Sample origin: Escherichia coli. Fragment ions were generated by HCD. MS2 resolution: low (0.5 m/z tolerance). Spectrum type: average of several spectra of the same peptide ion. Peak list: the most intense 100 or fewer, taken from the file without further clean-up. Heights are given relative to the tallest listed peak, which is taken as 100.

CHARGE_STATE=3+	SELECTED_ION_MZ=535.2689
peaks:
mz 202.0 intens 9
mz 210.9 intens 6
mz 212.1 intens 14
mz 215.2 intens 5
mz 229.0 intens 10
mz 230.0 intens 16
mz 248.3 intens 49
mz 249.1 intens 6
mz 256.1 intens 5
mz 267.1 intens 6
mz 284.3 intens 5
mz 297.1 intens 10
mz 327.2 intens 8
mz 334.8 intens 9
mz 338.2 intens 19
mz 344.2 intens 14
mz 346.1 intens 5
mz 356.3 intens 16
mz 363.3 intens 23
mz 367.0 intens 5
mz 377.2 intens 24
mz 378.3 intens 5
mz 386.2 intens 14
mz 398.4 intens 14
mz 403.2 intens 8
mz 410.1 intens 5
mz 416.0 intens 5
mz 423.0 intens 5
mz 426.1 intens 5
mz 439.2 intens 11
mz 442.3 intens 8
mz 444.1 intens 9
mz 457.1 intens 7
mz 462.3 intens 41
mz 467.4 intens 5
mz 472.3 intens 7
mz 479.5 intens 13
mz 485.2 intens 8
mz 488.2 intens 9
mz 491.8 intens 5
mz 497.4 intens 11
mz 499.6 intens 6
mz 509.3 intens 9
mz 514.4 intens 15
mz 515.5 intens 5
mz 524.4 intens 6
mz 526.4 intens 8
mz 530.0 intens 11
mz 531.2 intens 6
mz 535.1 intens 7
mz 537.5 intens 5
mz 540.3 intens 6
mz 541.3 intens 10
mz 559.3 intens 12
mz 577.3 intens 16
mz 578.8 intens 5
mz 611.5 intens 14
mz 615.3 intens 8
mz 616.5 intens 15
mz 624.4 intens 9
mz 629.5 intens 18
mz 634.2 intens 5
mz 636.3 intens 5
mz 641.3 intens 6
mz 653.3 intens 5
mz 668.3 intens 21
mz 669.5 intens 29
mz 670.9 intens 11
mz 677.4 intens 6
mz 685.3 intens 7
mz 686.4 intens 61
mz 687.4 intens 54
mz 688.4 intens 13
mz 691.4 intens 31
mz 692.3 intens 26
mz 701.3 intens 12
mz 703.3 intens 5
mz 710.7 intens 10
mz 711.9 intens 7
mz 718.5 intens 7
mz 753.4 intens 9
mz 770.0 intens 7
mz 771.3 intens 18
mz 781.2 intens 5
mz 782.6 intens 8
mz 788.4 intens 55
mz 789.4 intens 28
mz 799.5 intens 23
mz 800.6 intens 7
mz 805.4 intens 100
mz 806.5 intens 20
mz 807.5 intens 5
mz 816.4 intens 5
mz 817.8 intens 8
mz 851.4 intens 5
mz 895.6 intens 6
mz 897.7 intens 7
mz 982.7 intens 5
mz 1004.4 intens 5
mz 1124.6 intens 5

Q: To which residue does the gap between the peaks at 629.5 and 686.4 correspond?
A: Observed 56.9, residue mass 57.0, matched to glycine (G).

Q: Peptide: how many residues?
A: 15 residues in total.

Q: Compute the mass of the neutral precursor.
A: Multiplying (m/z − 1.00728) by 3 gives a neutral mass of 1602.785 Da.

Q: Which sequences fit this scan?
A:
#1 KVQTGDGINNDVDTK	0.99

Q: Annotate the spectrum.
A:
- y7, 805.4
- b7, 686.4
- y7-17, 788.4
- y2, 248.3
- y4, 462.3
- y6, 691.4
- y7-17 M+1, 789.4
- y3, 363.3
- b8, 799.5
- y7 M+1, 806.5
- b6, 629.5
- y5, 577.3
- b3, 356.3
- b5 or b10(2+), 514.4
- b7-18(2+), 334.8
- y9(2+), 488.2
- y7(2+), 403.2
- b8 M+1, 800.6
- b11-18, 1124.6

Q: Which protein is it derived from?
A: Uncharacterized protein YbgS (ybgS, P0AAV6), residues 106 to 120.

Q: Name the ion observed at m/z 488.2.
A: That's y9(2+) at m/z 488.2, in other words the last 9 residues (GINNDVDTK), charge 2+.

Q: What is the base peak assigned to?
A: The ion y7 accounts for m/z 805.4: the last 7 residues (NNDVDTK), charge 1+.

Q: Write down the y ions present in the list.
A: y2, y3, y4, y5, y6, y7 and y9.